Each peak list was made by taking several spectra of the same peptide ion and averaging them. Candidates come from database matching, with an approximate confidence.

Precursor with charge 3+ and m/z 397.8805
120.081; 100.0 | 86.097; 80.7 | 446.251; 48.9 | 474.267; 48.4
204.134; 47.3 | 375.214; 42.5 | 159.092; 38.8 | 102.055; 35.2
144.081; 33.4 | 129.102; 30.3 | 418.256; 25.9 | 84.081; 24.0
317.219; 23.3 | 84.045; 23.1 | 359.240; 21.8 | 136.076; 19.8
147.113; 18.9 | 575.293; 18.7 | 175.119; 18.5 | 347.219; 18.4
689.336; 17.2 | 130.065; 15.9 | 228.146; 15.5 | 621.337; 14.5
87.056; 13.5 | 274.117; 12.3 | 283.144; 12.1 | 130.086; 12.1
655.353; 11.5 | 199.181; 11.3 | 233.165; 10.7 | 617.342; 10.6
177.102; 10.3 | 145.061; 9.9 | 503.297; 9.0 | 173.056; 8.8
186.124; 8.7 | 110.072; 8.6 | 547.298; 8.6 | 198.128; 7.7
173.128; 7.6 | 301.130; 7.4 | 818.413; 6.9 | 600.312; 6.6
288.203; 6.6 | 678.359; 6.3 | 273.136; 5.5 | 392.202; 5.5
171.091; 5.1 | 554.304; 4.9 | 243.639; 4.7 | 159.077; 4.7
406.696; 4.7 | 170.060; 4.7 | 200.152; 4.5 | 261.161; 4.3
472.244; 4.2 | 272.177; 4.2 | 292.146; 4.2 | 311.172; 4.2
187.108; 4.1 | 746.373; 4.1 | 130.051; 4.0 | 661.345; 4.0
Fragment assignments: 147.113 y1; 204.134 y2; 317.219 y3; 503.297 y4; 617.342 y5; 228.146 b2; 375.214 b3; 446.251 b4; 575.293 b5; 689.336 b6; 129.102 y1-H2O; 130.086 y1-NH3; 186.124 y2-H2O; 187.108 y2-NH3; 243.639 y4-NH3^2; 600.312 y5-NH3; 200.152 a2; 347.219 a3; 418.256 a4; 547.298 a5; 661.345 a6; 392.202 precursor-NH3^3; 273.136 int. NW-CO; 301.130 int. NW; 84.045 Imm-E-H2O; 84.081 Imm-K-NH3; 86.097 Imm-L/I; 87.056 Imm-N; 102.055 Imm-E; 120.081 Imm-F; 159.092 Imm-W
Match: RAFAENWLGK
Confidence in the match: firm
Competing matches: nothing close
Mods: none
Molecular formula: C55H82N16O14
Intensity explained: 67%
Bonds covered: 8 of 9

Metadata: The sample was sourced from Escherichia coli. The fragments were produced by HCD.